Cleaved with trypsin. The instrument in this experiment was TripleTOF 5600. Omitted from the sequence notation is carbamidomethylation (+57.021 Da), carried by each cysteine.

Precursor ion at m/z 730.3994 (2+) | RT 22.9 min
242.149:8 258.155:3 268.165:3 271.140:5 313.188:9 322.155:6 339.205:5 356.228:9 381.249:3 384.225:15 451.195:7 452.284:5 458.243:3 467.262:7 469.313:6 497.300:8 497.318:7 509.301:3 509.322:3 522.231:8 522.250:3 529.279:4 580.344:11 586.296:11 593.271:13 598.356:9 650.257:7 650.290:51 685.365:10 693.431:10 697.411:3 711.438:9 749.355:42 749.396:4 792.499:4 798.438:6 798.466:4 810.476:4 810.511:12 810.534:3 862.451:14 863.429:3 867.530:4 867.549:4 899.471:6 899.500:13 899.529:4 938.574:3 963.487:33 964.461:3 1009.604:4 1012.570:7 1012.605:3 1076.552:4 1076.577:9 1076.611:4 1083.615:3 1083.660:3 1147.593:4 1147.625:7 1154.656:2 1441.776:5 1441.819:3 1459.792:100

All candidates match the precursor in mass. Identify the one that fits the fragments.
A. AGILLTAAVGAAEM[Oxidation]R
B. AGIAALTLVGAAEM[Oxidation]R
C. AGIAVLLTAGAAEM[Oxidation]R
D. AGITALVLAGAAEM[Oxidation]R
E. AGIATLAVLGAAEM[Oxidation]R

Choice B, AGIAALTLVGAAEM[Oxidation]R. Matches among the b and y ions: 12 for A, 20 for B, 12 for C, 10 for D and 15 for E.

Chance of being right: 99%
Peaks accounted for: 242.149 -> b_3 | 258.155 -> y_2-CH4SO | 313.188 -> b_4 | 322.155 -> y_2 | 356.228 -> a_5 | 384.225 -> b_5 | 451.195 -> y_3 | 469.313 -> a_6 | 497.300 -> b_6 | 522.231 -> y_4 | 580.344 -> b_7-H2O | 586.296 -> y_6-CH4SO | 593.271 -> y_5 | 598.356 -> b_7 | 650.290 -> y_6 | 685.365 -> y_7-CH4SO | 693.431 -> b_8-H2O | 711.438 -> b_8 | 749.355 -> y_7 | 792.499 -> b_9-H2O | 810.511 -> b_9 | 862.451 -> y_8 | 867.530 -> b_10 | 899.500 -> y_9-CH4SO | 938.574 -> b_11 | 963.487 -> y_9 | 1009.604 -> b_12 | 1076.577 -> y_10 | 1083.615 -> y_11-CH4SO | 1147.625 -> y_11 | 1154.656 -> y_12-CH4SO | 1459.792 -> precursor